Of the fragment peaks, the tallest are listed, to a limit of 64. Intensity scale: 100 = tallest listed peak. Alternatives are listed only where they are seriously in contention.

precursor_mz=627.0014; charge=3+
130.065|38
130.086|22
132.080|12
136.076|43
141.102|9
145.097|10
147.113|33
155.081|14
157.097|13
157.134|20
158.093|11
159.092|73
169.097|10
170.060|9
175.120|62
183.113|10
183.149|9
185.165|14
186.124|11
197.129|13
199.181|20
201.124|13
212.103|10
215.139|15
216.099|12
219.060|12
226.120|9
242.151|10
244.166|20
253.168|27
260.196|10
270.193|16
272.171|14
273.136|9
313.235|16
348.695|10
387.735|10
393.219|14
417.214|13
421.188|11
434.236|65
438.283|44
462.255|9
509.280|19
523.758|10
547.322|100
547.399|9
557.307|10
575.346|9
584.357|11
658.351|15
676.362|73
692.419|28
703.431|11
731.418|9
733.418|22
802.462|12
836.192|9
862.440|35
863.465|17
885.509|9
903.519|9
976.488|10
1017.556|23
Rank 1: LREK[Carbamidomethyl]FATNWELSTAR
Certainty: low, 55%
Other possibilities: LRE[Carbamidomethyl]KFATNWELSTAR, very low, 15%
Localization is not certain.
Observed mass: 1877.982 Da
Assigned peaks, taking the likeliest candidate:
158.093 y1-NH3
159.092 imm(W)
175.120 y1
183.113 int LS-H2O
201.124 int LS
216.099 int TN
253.168 b2-NH3
270.193 b2
393.219 b6-NH3^2+
417.214 y4-NH3
434.236 y4
509.280 b8^2+
547.322 y5
584.357 b4
658.351 y6-H2O
676.362 y6
703.431 a5
731.418 b5
802.462 b6
862.440 y7
885.509 b7-H2O
903.519 b7
976.488 y8
1017.556 b8

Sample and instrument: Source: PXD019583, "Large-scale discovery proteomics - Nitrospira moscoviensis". Organism: Nitrospira moscoviensis. The sample: strain: M-1; genome: NZ_CP011801.1; material: cells; medium: NOB mineral salts medium with nitrite; setting: membrane bioreactor, steady state; extract: membrane protein fraction (DDM solubilised). The digesting enzyme was trypsin. Source instrument: Q Exactive.